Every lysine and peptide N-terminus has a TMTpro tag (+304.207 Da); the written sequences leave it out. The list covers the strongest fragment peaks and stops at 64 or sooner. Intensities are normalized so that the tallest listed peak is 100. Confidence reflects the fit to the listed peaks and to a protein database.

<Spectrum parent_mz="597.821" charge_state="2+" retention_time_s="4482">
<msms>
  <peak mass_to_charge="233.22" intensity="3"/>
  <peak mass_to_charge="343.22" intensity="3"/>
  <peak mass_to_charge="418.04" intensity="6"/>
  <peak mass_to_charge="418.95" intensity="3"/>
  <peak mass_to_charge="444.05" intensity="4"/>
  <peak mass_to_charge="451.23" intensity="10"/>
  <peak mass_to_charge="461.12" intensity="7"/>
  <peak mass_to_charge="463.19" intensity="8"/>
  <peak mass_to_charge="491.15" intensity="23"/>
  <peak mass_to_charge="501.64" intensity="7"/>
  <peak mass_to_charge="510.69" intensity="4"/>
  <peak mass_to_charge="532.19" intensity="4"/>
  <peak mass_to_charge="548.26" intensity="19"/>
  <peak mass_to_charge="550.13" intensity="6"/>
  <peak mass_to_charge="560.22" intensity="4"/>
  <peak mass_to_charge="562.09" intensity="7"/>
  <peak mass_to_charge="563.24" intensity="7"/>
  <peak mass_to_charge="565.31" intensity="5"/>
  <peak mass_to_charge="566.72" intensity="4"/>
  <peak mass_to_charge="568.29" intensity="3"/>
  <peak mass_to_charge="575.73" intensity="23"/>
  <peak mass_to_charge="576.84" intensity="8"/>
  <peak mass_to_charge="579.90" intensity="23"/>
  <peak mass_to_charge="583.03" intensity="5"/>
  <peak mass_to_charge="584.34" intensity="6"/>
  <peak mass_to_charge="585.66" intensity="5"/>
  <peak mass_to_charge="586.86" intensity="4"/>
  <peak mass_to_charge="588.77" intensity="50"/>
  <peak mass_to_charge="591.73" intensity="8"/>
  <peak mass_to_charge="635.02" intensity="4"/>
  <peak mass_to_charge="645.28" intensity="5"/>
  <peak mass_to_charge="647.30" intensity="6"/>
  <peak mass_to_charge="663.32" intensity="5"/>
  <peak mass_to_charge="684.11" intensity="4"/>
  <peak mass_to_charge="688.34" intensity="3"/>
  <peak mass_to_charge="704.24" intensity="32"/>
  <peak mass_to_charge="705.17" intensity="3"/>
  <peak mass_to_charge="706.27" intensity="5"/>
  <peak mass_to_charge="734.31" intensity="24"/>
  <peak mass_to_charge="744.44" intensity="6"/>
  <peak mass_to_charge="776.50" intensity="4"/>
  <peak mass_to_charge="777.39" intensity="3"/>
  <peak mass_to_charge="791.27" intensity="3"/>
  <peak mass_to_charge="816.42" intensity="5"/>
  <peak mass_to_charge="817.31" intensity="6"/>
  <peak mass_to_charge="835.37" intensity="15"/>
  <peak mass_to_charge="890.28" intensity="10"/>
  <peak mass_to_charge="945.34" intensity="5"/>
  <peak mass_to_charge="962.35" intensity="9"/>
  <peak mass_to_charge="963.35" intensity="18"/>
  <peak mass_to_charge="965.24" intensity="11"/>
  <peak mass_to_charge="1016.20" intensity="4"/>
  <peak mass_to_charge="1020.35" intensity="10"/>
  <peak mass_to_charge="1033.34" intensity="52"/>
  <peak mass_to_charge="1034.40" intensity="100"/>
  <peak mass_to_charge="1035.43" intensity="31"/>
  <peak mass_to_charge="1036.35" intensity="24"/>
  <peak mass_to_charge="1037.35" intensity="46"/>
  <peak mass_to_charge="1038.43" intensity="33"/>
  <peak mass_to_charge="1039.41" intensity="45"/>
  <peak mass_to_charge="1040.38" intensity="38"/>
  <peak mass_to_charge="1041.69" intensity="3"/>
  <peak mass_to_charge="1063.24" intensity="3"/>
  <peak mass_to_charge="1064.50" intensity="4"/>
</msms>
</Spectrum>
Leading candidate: WGWTQGR - confident
Modified residues: only the fixed ones
Formula: C49[13C]7H80N14[15N]2O13
Calculated monoisotopic mass: 1193.6266 Da
Intensity explained: 28%
From protein: Large ribosomal subunit protein uL22 (RPL17, P18621)
Residues: 76-82
Protein's organism: Homo sapiens
Observed mass: 1193.627 Da
Cleavage: one end was not made by the enzyme
Fragment assignments: 588.77 [parent-H2O++] | 704.24 [y6] | 734.31 [b3] | 491.15 [b1] | 548.26 [b2] | 963.35 [b5] | 835.37 [b4] | 1020.35 [b6] | 463.19 [a1] | 461.12 [y4] | 647.30 [y5] | 817.31 [b4-H2O] | 706.27 [a3] | 945.34 [b5-H2O] | 444.05 [y4-NH3] | 705.17 [y6 isotope]

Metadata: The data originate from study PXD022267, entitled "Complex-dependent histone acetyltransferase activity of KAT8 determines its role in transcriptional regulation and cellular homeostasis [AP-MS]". In terms of species, the sample is from Homo sapiens. Sample conditions: strain: THP-1; material: cells, anti-FLAG immunoprecipitate; treatment: anti-FLAG pull-down; mixed bait: parental, FLAG-KANSL2, FLAG-KANSL3, FLAG-KAT8. enzyme=trypsin. Fragmentation was carried out by CID, with Orbitrap Fusion Lumos as the instrument. Fragments were measured at unit resolution, so match them within 0.5 m/z.